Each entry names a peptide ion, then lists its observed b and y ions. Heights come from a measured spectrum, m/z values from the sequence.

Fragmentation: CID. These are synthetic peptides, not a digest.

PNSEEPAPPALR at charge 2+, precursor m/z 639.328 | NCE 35
productMz = 212.103 | rel_int = 4 | assignment = b2
productMz = 288.203 | rel_int = 1 | assignment = y2
productMz = 299.135 | rel_int = 4 | assignment = b3
productMz = 359.240 | rel_int = 1 | assignment = y3
productMz = 361.221 | rel_int = 1 | assignment = y7^2+
productMz = 428.178 | rel_int = 8 | assignment = b4
productMz = 456.293 | rel_int = 3 | assignment = y4
productMz = 490.264 | rel_int = 1 | assignment = y9^2+
productMz = 533.780 | rel_int = 1 | assignment = y10^2+
productMz = 553.346 | rel_int = 30 | assignment = y5
productMz = 557.220 | rel_int = 40 | assignment = b5
productMz = 590.801 | rel_int = 1 | assignment = y11^2+
productMz = 624.383 | rel_int = 4 | assignment = y6
productMz = 654.273 | rel_int = 2 | assignment = b6
productMz = 721.436 | rel_int = 100 | assignment = y7
productMz = 725.310 | rel_int = 13 | assignment = b7
productMz = 822.363 | rel_int = 1 | assignment = b8
productMz = 850.478 | rel_int = 16 | assignment = y8
productMz = 919.416 | rel_int = 1 | assignment = b9
productMz = 979.521 | rel_int = 5 | assignment = y9
productMz = 990.453 | rel_int = 1 | assignment = b10
productMz = 1066.553 | rel_int = 16 | assignment = y10
productMz = 1103.537 | rel_int = 3 | assignment = b11
productMz = 1180.596 | rel_int = 1 | assignment = y11

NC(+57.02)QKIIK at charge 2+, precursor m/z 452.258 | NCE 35
productMz = 147.113 | rel_int = 41 | assignment = y1
productMz = 251.192 | rel_int = 1 | assignment = y4^2+
productMz = 260.197 | rel_int = 43 | assignment = y2
productMz = 275.081 | rel_int = 33 | assignment = b2
productMz = 315.221 | rel_int = 1 | assignment = y5^2+
productMz = 322.663 | rel_int = 3 | assignment = b5^2+
productMz = 373.281 | rel_int = 32 | assignment = y3
productMz = 379.205 | rel_int = 4 | assignment = b6^2+
productMz = 395.236 | rel_int = 100 | assignment = y6^2+
productMz = 403.139 | rel_int = 15 | assignment = b3
productMz = 501.376 | rel_int = 21 | assignment = y4
productMz = 531.234 | rel_int = 15 | assignment = b4
productMz = 629.434 | rel_int = 69 | assignment = y5
productMz = 644.318 | rel_int = 49 | assignment = b5
productMz = 757.403 | rel_int = 99 | assignment = b6
productMz = 789.465 | rel_int = 6 | assignment = y6

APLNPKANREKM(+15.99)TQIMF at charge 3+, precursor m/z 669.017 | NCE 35
productMz = 282.181 | rel_int = 2 | assignment = b3
productMz = 297.127 | rel_int = 9 | assignment = y2
productMz = 311.190 | rel_int = 1 | assignment = b6^2+
productMz = 396.224 | rel_int = 7 | assignment = b4
productMz = 410.211 | rel_int = 4 | assignment = y3
productMz = 457.727 | rel_int = 2 | assignment = y7^2+
productMz = 493.277 | rel_int = 2 | assignment = b5
productMz = 522.249 | rel_int = 11 | assignment = y8^2+
productMz = 538.269 | rel_int = 8 | assignment = y4
productMz = 600.299 | rel_int = 2 | assignment = y9^2+
productMz = 610.349 | rel_int = 10 | assignment = b11^2+
productMz = 621.372 | rel_int = 3 | assignment = b6
productMz = 639.317 | rel_int = 9 | assignment = y5
productMz = 657.321 | rel_int = 13 | assignment = y10^2+
productMz = 692.409 | rel_int = 4 | assignment = b7
productMz = 692.839 | rel_int = 4 | assignment = y11^2+
productMz = 734.390 | rel_int = 3 | assignment = b13^2+
productMz = 786.352 | rel_int = 2 | assignment = y6
productMz = 798.420 | rel_int = 11 | assignment = b14^2+
productMz = 805.413 | rel_int = 39 | assignment = y13^2+
productMz = 806.452 | rel_int = 10 | assignment = b8
productMz = 854.962 | rel_int = 100 | assignment = b15^2+
productMz = 862.435 | rel_int = 24 | assignment = y14^2+
productMz = 914.447 | rel_int = 4 | assignment = y7
productMz = 918.977 | rel_int = 26 | assignment = y15^2+
productMz = 920.482 | rel_int = 59 | assignment = b16^2+
productMz = 962.553 | rel_int = 2 | assignment = b9
productMz = 967.503 | rel_int = 3 | assignment = y16^2+
productMz = 1043.490 | rel_int = 5 | assignment = y8
productMz = 1091.596 | rel_int = 1 | assignment = b10
productMz = 1199.591 | rel_int = 1 | assignment = y9
productMz = 1219.691 | rel_int = 1 | assignment = b11
productMz = 1313.634 | rel_int = 2 | assignment = y10
productMz = 1384.671 | rel_int = 1 | assignment = y11

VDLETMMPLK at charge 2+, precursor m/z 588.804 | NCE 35
productMz = 215.103 | rel_int = 9 | assignment = b2
productMz = 260.197 | rel_int = 2 | assignment = y2
productMz = 310.169 | rel_int = 2 | assignment = y5^2+
productMz = 328.187 | rel_int = 8 | assignment = b3
productMz = 357.250 | rel_int = 25 | assignment = y3
productMz = 425.214 | rel_int = 3 | assignment = y7^2+
productMz = 457.229 | rel_int = 100 | assignment = b4
productMz = 481.756 | rel_int = 8 | assignment = y8^2+
productMz = 488.290 | rel_int = 22 | assignment = y4
productMz = 539.270 | rel_int = 2 | assignment = y9^2+
productMz = 558.277 | rel_int = 8 | assignment = b5
productMz = 619.331 | rel_int = 11 | assignment = y5
productMz = 689.317 | rel_int = 10 | assignment = b6
productMz = 720.378 | rel_int = 31 | assignment = y6
productMz = 820.358 | rel_int = 12 | assignment = b7
productMz = 849.421 | rel_int = 21 | assignment = y7
productMz = 917.411 | rel_int = 1 | assignment = b8
productMz = 962.505 | rel_int = 22 | assignment = y8
productMz = 1030.495 | rel_int = 5 | assignment = b9
productMz = 1077.532 | rel_int = 3 | assignment = y9

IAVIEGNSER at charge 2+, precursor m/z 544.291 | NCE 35
productMz = 175.119 | rel_int = 4 | assignment = y1
productMz = 185.128 | rel_int = 27 | assignment = b2
productMz = 281.633 | rel_int = 1 | assignment = y5^2+
productMz = 284.197 | rel_int = 43 | assignment = b3
productMz = 304.162 | rel_int = 8 | assignment = y2
productMz = 346.154 | rel_int = 1 | assignment = y6^2+
productMz = 391.194 | rel_int = 7 | assignment = y3
productMz = 397.281 | rel_int = 25 | assignment = b4
productMz = 402.696 | rel_int = 3 | assignment = y7^2+
productMz = 452.230 | rel_int = 63 | assignment = y8^2+
productMz = 487.749 | rel_int = 5 | assignment = y9^2+
productMz = 505.237 | rel_int = 11 | assignment = y4
productMz = 526.324 | rel_int = 51 | assignment = b5
productMz = 562.258 | rel_int = 91 | assignment = y5
productMz = 583.345 | rel_int = 5 | assignment = b6
productMz = 691.301 | rel_int = 100 | assignment = y6
productMz = 697.388 | rel_int = 4 | assignment = b7
productMz = 784.420 | rel_int = 4 | assignment = b8
productMz = 804.385 | rel_int = 94 | assignment = y7
productMz = 903.453 | rel_int = 53 | assignment = y8
productMz = 913.463 | rel_int = 6 | assignment = b9
productMz = 974.490 | rel_int = 7 | assignment = y9

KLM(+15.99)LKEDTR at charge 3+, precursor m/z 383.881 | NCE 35
productMz = 175.119 | rel_int = 24 | assignment = y1
productMz = 195.114 | rel_int = 3 | assignment = b3^2+
productMz = 196.100 | rel_int = 1 | assignment = y3^2+
productMz = 242.186 | rel_int = 11 | assignment = b2
productMz = 251.657 | rel_int = 13 | assignment = b4^2+
productMz = 260.622 | rel_int = 5 | assignment = y4^2+
productMz = 276.167 | rel_int = 47 | assignment = y2
productMz = 389.222 | rel_int = 2 | assignment = b3
productMz = 391.194 | rel_int = 17 | assignment = y3
productMz = 437.739 | rel_int = 48 | assignment = b7^2+
productMz = 454.729 | rel_int = 34 | assignment = y7^2+
productMz = 488.263 | rel_int = 46 | assignment = b8^2+
productMz = 502.306 | rel_int = 19 | assignment = b4
productMz = 511.271 | rel_int = 100 | assignment = y8^2+
productMz = 520.236 | rel_int = 38 | assignment = y4
productMz = 630.401 | rel_int = 9 | assignment = b5
productMz = 648.331 | rel_int = 1 | assignment = y5
productMz = 759.443 | rel_int = 1 | assignment = b6
productMz = 761.415 | rel_int = 1 | assignment = y6
productMz = 874.470 | rel_int = 1 | assignment = b7

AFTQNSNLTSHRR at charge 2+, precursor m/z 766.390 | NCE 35
productMz = 219.113 | rel_int = 4 | assignment = b2
productMz = 320.160 | rel_int = 11 | assignment = b3
productMz = 331.220 | rel_int = 4 | assignment = y2
productMz = 385.225 | rel_int = 4 | assignment = y6^2+
productMz = 448.219 | rel_int = 3 | assignment = b4
productMz = 468.279 | rel_int = 19 | assignment = y3
productMz = 485.762 | rel_int = 16 | assignment = y8^2+
productMz = 542.784 | rel_int = 25 | assignment = y9^2+
productMz = 555.311 | rel_int = 26 | assignment = y4
productMz = 562.262 | rel_int = 10 | assignment = b5
productMz = 606.813 | rel_int = 13 | assignment = y10^2+
productMz = 649.294 | rel_int = 79 | assignment = b6
productMz = 656.359 | rel_int = 14 | assignment = y5
productMz = 657.337 | rel_int = 60 | assignment = y11^2+
productMz = 679.334 | rel_int = 29 | assignment = b12^2+
productMz = 730.871 | rel_int = 31 | assignment = y12^2+
productMz = 769.443 | rel_int = 1 | assignment = y6
productMz = 876.421 | rel_int = 14 | assignment = b8
productMz = 883.486 | rel_int = 10 | assignment = y7
productMz = 970.518 | rel_int = 14 | assignment = y8
productMz = 977.469 | rel_int = 5 | assignment = b9
productMz = 1064.501 | rel_int = 7 | assignment = b10
productMz = 1084.561 | rel_int = 4 | assignment = y9
productMz = 1201.560 | rel_int = 16 | assignment = b11
productMz = 1212.619 | rel_int = 1 | assignment = y10
productMz = 1313.667 | rel_int = 5 | assignment = y11
productMz = 1357.661 | rel_int = 100 | assignment = b12